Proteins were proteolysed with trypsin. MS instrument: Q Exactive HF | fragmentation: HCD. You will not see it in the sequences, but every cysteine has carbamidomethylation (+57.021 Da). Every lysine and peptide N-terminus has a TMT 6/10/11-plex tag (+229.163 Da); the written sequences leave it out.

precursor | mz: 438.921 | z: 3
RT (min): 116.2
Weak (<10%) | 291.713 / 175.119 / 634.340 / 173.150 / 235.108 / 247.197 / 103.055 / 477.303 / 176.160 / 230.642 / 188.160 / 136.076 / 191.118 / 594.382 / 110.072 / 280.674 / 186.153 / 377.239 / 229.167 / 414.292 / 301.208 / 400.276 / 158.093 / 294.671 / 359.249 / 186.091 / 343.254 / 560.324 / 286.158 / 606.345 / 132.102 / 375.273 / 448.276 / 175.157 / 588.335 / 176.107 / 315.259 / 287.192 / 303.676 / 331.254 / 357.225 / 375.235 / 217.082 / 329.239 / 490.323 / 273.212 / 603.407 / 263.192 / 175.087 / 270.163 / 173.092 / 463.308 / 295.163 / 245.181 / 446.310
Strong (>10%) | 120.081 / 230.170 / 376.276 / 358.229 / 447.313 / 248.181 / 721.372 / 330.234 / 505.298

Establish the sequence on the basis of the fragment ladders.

The precursor appears at m/z 438.921 with charge 3+; its neutral mass is 1313.741 Da.

y series (read from the C-terminus; start 19.018, water plus a proton):
y1 376.276: +357.258 = K(+229.16)
y2 447.313: +71.037 = A
y3 594.382: +147.069 = F
Between the last y ion and the whole peptide (MH+): 720.37 = a stretch of undetermined residues

b series, read from the N-terminus, beginning at a proton (1.007):
b1 358.229: +357.222 = Q with the terminal +229.16
b2 505.298: +147.069 = F
b3 606.345: +101.047 = T
b4 721.372: +115.027 = D
Between the last b ion and the whole peptide (MH+ - H2O): 575.37 = a stretch of undetermined residues

QFTDFAK matches; calculated mass 1313.739 Da.

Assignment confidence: 0.99
Fragment assignments:
| m/z | ion |
|---|---|
| 376.276 | y1 |
| 447.313 | y2 |
| 594.382 | y3 |
| 358.229 | b1 |
| 505.298 | b2 |
| 606.345 | b3 |
| 721.372 | b4 |
| 359.249 | y1-NH3 |
| 588.335 | b3-H2O |
| 330.234 | a1 |
| 477.303 | a2 |
| 217.082 | internal TD |
| 120.081 | F immonium |
| 230.170 | cleaved tag |